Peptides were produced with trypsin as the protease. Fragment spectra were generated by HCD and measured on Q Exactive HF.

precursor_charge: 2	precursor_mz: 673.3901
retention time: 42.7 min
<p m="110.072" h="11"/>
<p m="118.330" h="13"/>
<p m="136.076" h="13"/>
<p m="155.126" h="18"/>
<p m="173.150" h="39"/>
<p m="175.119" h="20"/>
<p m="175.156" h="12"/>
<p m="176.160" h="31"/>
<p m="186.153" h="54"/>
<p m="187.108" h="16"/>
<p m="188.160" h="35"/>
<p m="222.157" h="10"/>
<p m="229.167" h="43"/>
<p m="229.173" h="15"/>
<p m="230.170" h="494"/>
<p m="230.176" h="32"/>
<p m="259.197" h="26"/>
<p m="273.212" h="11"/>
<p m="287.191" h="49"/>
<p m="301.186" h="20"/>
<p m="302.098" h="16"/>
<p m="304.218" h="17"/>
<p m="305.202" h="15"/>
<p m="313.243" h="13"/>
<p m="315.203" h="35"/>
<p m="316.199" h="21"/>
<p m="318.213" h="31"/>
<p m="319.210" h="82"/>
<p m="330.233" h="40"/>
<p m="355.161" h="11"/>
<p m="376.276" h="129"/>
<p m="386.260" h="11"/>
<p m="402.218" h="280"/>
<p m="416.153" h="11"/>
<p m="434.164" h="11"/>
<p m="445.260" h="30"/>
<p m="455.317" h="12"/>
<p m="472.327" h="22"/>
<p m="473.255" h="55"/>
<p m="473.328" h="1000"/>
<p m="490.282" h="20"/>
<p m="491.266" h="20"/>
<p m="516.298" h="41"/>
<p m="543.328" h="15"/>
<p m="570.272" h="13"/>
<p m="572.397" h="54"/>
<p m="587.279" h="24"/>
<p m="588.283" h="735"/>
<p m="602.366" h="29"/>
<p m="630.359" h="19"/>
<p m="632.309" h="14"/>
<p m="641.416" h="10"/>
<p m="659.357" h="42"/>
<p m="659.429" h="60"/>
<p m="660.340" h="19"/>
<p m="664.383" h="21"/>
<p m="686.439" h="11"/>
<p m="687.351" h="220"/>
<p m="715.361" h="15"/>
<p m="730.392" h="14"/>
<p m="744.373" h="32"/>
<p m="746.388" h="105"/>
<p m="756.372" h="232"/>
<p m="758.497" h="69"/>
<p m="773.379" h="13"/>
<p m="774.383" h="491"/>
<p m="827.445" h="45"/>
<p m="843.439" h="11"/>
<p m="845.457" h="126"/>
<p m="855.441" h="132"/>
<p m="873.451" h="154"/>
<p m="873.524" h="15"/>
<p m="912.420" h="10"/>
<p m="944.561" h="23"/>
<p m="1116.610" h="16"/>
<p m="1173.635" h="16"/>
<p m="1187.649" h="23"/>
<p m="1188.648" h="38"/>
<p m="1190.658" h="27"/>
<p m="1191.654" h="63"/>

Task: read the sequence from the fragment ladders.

Precursor: m/z 673.3901; charge: 2+; neutral mass: 1344.766 Da.

y series, read from the C-terminus, starting from water plus a proton (19.018):
y1 376.276: +357.258 = K(+229.16)
y2 473.328: +97.052 = P
y3 572.397: +99.069 = V
y4 659.429: +87.032 = S
y5 758.497: +99.068 = V
y6 873.524: +115.027 = D
y7 944.561: +71.037 = A
Beyond the last y ion, up to the whole peptide (MH+): 401.21 = a gap that fits D + G, after taking off the terminal +229.16 (order open)

From the N-terminus, the b series, with one proton (1.007) as its origin:
b1 287.191: +286.184 = G with the terminal +229.16
b2 402.218: +115.027 = D
b3 473.255: +71.037 = A
b4 588.283: +115.028 = D
b5 687.351: +99.068 = V
b6 774.383: +87.032 = S
b7 873.451: +99.068 = V
Last b ion to MH+ minus water: 454.31 = a gap that fits K(+229.16) + P (order open)

Matched peptide: [TMT6plex]-GDADVSVPK[TMT6plex]. Calculated mass: 1344.765 Da.

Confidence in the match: confident
Marked peaks: {"187.108": "int. VS", "230.170": "tag ion", "259.197": "a1", "287.191": "b1", "302.098": "int. DAD", "376.276": "y1", "402.218": "b2", "445.260": "a3", "455.317": "y2-H2O", "473.255": "b3", "473.328": "y2", "570.272": "b4-H2O", "572.397": "y3", "588.283": "b4", "641.416": "y4-H2O", "659.357": "a5", "659.429": "y4", "664.383": "precursor-H2O^2+", "687.351": "b5", "746.388": "a6", "756.372": "b6-H2O", "758.497": "y5", "774.383": "b6", "845.457": "a7", "855.441": "b7-H2O", "873.451": "b7", "873.524": "y6", "944.561": "y7"}